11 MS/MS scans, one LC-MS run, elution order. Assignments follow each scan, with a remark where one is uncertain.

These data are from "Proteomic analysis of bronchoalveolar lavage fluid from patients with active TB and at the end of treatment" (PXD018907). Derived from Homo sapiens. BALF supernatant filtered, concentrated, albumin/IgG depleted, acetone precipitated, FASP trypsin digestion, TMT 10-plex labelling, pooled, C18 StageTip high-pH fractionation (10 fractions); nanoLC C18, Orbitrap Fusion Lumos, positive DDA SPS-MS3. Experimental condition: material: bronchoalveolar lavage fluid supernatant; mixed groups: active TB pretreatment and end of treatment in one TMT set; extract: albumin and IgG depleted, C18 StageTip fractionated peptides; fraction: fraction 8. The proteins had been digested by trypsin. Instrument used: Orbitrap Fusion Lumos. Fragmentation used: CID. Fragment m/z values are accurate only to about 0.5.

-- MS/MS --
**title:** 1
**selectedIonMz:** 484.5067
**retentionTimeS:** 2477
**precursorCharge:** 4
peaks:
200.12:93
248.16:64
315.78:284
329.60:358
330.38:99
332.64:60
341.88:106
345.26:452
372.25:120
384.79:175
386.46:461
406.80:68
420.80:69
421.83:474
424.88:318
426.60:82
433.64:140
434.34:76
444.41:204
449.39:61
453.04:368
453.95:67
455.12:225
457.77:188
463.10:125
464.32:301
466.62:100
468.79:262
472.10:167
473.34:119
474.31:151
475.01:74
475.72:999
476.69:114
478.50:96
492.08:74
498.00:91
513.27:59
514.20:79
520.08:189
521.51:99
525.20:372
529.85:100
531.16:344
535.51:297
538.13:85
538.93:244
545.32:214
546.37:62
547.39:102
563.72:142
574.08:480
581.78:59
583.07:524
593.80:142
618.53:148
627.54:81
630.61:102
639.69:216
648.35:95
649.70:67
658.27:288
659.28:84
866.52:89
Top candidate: unknown
Precursor neutral mass: 1933.998 Da

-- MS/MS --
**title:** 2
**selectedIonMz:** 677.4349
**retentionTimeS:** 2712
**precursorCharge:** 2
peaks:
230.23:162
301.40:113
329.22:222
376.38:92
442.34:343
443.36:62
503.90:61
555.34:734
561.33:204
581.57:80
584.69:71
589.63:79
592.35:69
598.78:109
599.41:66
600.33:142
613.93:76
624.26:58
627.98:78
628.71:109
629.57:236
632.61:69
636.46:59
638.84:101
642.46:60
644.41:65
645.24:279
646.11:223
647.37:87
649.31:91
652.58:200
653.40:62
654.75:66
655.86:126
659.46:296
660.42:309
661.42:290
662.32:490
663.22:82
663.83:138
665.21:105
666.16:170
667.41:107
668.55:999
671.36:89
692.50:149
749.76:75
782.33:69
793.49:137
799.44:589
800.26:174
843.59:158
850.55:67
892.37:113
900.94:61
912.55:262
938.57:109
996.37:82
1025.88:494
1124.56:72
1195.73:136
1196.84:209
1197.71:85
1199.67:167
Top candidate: [+229.1629]-VLLHTGQK[+229.1629]
How sure: very strong
Molecular formula: C56[13C]8H110N14[15N]2O15 | Intensity explained: 43% | Bond coverage: 7 of 7 | Precursor neutral mass: 1352.855 Da | Specificity: one end was not made by the enzyme
Annotation: 329.22 is b1, 376.38 is y1, 442.34 is b2, 443.36 is b2 isotope, 555.34 is b3, 561.33 is y3, 644.41 is y4-H2O, 662.32 is y4, 663.22 is y4 isotope, 668.55 is prec-H2O++, 692.50 is b4, 782.33 is y5-NH3, 793.49 is b5, 799.44 is y5, 800.26 is y5 isotope, 850.55 is b6, 912.55 is y6

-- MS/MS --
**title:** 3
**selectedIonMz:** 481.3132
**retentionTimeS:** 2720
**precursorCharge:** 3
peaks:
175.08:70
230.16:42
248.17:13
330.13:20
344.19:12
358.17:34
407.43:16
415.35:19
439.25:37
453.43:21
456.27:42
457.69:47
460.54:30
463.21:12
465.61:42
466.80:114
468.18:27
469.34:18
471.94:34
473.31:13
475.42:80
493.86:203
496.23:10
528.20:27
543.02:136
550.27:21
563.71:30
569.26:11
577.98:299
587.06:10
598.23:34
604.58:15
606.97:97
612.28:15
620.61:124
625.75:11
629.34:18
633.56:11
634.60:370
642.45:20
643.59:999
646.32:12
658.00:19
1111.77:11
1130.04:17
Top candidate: [+229.1629]-QGITK[+229.1629]PAIR
How sure: very strong
Molecular formula: C59[13C]8H118N16[15N]2O16 | Intensity explained: 42% | Bond coverage: 6 of 8 | Precursor neutral mass: 1440.918 Da | Specificity: one end was not made by the enzyme
Annotation: 175.08 is y1, 358.17 is b1, 439.25 is y4-NH3, 456.27 is y4, 457.69 is y6++, 475.42 is prec-H2O+++, 493.86 is b5++, 528.20 is b3, 543.02 is y8++, 577.98 is b7++, 629.34 is b4, 634.60 is b8++

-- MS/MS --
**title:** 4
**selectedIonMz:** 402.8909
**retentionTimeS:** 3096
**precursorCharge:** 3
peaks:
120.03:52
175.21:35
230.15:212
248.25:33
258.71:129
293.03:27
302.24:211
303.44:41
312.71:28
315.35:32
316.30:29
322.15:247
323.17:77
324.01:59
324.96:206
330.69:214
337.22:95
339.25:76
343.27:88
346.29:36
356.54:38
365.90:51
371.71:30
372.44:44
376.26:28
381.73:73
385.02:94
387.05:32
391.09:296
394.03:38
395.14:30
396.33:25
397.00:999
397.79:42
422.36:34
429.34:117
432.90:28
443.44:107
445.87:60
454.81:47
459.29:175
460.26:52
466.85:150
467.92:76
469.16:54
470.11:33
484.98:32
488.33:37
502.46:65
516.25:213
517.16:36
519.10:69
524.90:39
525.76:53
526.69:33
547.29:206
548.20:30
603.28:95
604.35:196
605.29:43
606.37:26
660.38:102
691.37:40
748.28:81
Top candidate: [+229.1629]-LGFGSGHFR
How sure: very strong
Molecular formula: C53[13C]4H84N15[15N]O13 | Intensity explained: 60% | Bond coverage: 6 of 8 | Precursor neutral mass: 1205.651 Da | Specificity: one end was not made by the enzyme
Annotation: 120.03 is imm. F, 230.15 is y3++, 258.71 is y4++, 302.24 is y5++, 322.15 is y2, 330.69 is y6++, 337.22 is b5-H2O++, 343.27 is b1, 397.00 is prec-H2O+++, 443.44 is b7++, 459.29 is y3, 460.26 is y3 isotope, 516.25 is y4, 517.16 is y4 isotope, 547.29 is b3, 548.20 is b3 isotope, 603.28 is y5, 604.35 is b4, 605.29 is b4 isotope, 660.38 is y6, 691.37 is b5, 748.28 is b6

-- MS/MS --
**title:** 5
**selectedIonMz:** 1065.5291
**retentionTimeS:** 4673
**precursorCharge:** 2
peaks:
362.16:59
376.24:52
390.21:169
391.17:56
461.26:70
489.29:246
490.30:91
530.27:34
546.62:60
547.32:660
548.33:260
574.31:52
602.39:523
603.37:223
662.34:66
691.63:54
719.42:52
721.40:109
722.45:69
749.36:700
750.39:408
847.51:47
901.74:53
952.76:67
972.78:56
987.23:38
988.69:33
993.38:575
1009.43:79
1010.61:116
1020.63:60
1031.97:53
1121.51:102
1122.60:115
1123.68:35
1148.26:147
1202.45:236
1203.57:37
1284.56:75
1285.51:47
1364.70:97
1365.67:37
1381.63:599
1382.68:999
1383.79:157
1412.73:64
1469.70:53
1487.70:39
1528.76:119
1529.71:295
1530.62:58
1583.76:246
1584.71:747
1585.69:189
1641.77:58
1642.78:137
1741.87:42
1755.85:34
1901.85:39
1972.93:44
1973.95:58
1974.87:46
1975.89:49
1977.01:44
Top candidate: [+229.1629]-C[+57.0215]VLFPYGGC[+57.0215]QGN[+0.9840]GNK[+229.1629]
How sure: very strong
Molecular formula: C87[13C]8H146N22[15N]2O27S2 | Intensity explained: 52% | Bond coverage: 12 of 14 | Precursor neutral mass: 2129.044 Da
Annotation: 362.16 is a1, 376.24 is y1, 390.21 is b1, 391.17 is b1 isotope, 461.26 is a2, 489.29 is b2, 490.30 is y2, 530.27 is y3-NH3, 547.32 is y3, 548.33 is y3 isotope, 574.31 is a3, 602.39 is b3, 603.37 is b3 isotope, 662.34 is y4, 719.42 is y5, 721.40 is a4, 749.36 is b4, 750.39 is b4 isotope, 847.51 is y6, 1009.43 is b6, 1121.51 is y9, 1284.56 is y10, 1285.51 is y10 isotope, 1364.70 is y11-NH3, 1365.67 is y11-NH3 isotope, 1381.63 is y11, 1528.76 is y12, 1583.76 is b12, 1641.77 is y13

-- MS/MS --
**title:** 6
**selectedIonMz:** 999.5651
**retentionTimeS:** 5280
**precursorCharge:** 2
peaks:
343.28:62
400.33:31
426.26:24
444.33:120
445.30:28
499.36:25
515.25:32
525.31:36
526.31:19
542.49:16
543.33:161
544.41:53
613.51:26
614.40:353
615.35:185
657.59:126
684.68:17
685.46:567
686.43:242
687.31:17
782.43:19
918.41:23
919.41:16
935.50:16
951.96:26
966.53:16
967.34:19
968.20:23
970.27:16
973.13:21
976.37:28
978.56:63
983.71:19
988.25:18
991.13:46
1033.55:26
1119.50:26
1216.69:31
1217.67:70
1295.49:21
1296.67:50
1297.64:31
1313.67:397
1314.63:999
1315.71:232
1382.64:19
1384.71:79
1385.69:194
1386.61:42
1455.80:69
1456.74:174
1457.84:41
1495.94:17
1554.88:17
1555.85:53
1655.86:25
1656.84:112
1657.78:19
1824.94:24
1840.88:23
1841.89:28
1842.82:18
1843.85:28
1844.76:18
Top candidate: [+229.1629]-LTVAAPPSGGPGFLSIER
How sure: very strong
Molecular formula: C88[13C]4H149N22[15N]O26 | Intensity explained: 52% | Bond coverage: 7 of 17 | Precursor neutral mass: 1997.116 Da
Annotation: 343.28 is b1, 400.33 is y3-NH3, 426.26 is b2-H2O, 444.33 is b2, 445.30 is b2 isotope, 515.25 is a3, 525.31 is b3-H2O, 543.33 is b3, 544.41 is b3 isotope, 614.40 is b4, 615.35 is b4 isotope, 657.59 is y13++ or a5, 685.46 is b5, 686.43 is b5 isotope, 918.41 is y8, 919.41 is y8 isotope, 1119.50 is y11, 1217.67 is b12-NH3, 1296.67 is y13-NH3, 1297.64 is y13-NH3 isotope, 1313.67 is y13, 1384.71 is y14, 1455.80 is y15, 1655.86 is y17

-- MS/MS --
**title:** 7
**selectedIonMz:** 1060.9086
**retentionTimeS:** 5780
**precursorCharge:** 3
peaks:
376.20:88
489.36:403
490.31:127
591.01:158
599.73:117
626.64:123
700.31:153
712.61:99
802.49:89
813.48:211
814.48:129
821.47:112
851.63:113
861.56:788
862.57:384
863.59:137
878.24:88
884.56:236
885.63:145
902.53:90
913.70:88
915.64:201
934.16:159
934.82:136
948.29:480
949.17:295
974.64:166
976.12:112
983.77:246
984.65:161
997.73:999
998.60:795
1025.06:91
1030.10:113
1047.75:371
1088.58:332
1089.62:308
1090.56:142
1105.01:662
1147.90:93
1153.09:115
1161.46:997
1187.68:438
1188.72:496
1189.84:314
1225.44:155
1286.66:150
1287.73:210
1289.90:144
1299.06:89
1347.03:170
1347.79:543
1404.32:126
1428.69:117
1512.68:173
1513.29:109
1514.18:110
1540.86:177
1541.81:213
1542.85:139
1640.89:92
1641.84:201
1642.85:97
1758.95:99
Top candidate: [+229.1629]-ENLNLALNSASAIGC[+57.0215]HVVNIGAEDLK[+229.1629]
How sure: very strong
Molecular formula: C131[13C]8H232N36[15N]2O44S | Intensity explained: 38% | Bond coverage: 12 of 25 | Precursor neutral mass: 3179.704 Da | Specificity: one end was not made by the enzyme
Annotation: 376.20 is y1, 489.36 is y2, 490.31 is y2 isotope, 700.31 is b4, 712.61 is y11++, 813.48 is b5, 814.48 is b5 isotope, 861.56 is y6, 862.57 is y6 isotope, 884.56 is b6, 885.63 is b6 isotope, 948.29 is b16++, 974.64 is y7, 997.73 is b17++, 1088.58 is y8, 1187.68 is y9, 1286.66 is y10, 1347.03 is b24++, 1540.86 is b13, 1640.89 is y13

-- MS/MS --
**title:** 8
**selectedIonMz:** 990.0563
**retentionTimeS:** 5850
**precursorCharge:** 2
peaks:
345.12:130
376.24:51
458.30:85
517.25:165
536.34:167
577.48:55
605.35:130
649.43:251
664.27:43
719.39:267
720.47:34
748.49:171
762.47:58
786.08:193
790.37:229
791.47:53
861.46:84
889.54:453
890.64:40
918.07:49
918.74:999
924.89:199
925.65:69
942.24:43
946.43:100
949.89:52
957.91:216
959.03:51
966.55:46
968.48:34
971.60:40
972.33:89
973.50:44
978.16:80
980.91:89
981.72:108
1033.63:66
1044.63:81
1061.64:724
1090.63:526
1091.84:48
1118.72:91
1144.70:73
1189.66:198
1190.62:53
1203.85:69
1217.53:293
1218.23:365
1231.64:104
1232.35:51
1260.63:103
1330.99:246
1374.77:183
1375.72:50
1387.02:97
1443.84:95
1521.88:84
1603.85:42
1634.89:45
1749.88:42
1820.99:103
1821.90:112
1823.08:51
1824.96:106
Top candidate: [+229.1629]-DLFNAVGDGIVLC[+57.0215]K[+229.1629]
How sure: very strong
Molecular formula: C83[13C]8H149N19[15N]2O25S | Intensity explained: 67% | Bond coverage: 13 of 13 | Precursor neutral mass: 1978.098 Da | Specificity: one end was not made by the enzyme
Annotation: 345.12 is b1, 376.24 is y1, 458.30 is b2, 517.25 is y7++, 536.34 is y2, 577.48 is a3, 605.35 is b3, 649.43 is y3, 719.39 is b4, 720.47 is b4 isotope, 748.49 is y4, 762.47 is a5, 790.37 is b5, 791.47 is b5 isotope, 861.46 is y5, 889.54 is b6, 890.64 is b6 isotope, 918.74 is y6, 946.43 is b7, 980.91 is prec-H2O++, 1033.63 is y7, 1044.63 is b8-NH3, 1061.64 is b8, 1090.63 is y8, 1118.72 is b9, 1189.66 is y9, 1190.62 is y9 isotope, 1231.64 is b10, 1260.63 is y10, 1374.77 is y11, 1375.72 is y11 isotope, 1443.84 is b12, 1521.88 is y12, 1603.85 is b13, 1634.89 is y13

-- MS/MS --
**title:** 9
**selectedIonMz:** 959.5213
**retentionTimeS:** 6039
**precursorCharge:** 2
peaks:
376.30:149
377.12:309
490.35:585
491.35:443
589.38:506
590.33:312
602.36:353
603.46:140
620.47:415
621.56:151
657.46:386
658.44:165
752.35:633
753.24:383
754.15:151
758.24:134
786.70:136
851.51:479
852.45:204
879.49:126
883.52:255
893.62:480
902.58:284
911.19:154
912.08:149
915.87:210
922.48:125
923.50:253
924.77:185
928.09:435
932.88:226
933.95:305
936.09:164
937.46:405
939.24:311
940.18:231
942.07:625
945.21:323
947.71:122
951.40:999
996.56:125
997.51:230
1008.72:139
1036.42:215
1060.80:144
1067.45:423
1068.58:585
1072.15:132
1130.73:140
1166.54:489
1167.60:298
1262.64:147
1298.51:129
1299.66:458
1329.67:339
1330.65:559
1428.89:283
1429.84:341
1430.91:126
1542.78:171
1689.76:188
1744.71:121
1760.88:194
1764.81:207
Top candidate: [+229.1629]-FLVYVANFDEK[+229.1629]D
How sure: very strong
Molecular formula: C85[13C]8H138N16[15N]2O25 | Intensity explained: 34% | Bond coverage: 7 of 11 | Precursor neutral mass: 1917.028 Da | Specificity: one end was not made by the enzyme
Annotation: 377.12 is b1, 490.35 is b2, 589.38 is b3, 602.36 is y3-H2O, 603.46 is y3-H2O isotope, 620.47 is y3, 621.56 is y3 isotope, 752.35 is b4, 753.24 is b4 isotope, 851.51 is b5, 852.45 is b5 isotope, 922.48 is b6, 996.56 is y6, 1067.45 is y7, 1166.54 is y8, 1167.60 is y8 isotope, 1329.67 is y9, 1428.89 is y10

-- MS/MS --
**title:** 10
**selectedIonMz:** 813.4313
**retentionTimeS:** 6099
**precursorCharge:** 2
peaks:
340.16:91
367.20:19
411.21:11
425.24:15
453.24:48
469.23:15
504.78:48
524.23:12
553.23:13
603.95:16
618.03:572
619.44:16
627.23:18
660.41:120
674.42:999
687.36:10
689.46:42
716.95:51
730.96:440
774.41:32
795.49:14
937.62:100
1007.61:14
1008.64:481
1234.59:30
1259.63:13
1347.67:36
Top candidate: [+229.1629]-HPYFYAPELLF
How sure: very strong
Molecular formula: C80[13C]4H113N14[15N]O18 | Intensity explained: 85% | Bond coverage: 7 of 10 | Precursor neutral mass: 1624.848 Da | Specificity: one end was not made by the enzyme
Annotation: 367.20 is b1, 504.78 is b6++, 618.03 is b8++, 674.42 is b9++, 689.46 is y6, 730.96 is b10++, 774.41 is b4, 937.62 is b5, 1008.64 is b6, 1234.59 is b8, 1347.67 is b9

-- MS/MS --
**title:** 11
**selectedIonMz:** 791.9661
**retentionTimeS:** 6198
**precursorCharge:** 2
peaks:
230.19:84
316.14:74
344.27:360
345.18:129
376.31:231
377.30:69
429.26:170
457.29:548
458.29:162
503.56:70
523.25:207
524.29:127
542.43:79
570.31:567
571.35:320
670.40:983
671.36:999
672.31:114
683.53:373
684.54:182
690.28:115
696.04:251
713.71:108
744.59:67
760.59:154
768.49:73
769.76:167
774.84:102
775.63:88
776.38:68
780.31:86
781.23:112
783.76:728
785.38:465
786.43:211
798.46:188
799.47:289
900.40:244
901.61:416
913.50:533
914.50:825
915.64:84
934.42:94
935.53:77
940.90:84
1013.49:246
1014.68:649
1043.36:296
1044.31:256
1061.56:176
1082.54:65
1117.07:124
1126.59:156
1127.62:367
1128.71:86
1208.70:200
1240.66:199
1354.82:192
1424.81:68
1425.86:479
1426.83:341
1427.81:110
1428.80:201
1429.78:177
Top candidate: [+229.1629]-NLLLDDFFK[+229.1629]
How sure: very strong
Molecular formula: C70[13C]8H121N13[15N]2O19 | Intensity explained: 43% | Bond coverage: 8 of 8 | Precursor neutral mass: 1581.918 Da | Specificity: one end was not made by the enzyme
Annotation: 316.14 is a1, 344.27 is b1, 376.31 is y1, 377.30 is y1 isotope, 429.26 is a2, 457.29 is b2, 458.29 is b2 isotope, 523.25 is y2, 542.43 is a3, 570.31 is b3, 670.40 is y3, 683.53 is b4, 684.54 is b4 isotope, 768.49 is y4-NH3, 783.76 is prec-NH3++, 785.38 is y4, 786.43 is y4 isotope, 798.46 is b5, 900.40 is y5, 913.50 is b6, 1013.49 is y6, 1126.59 is y7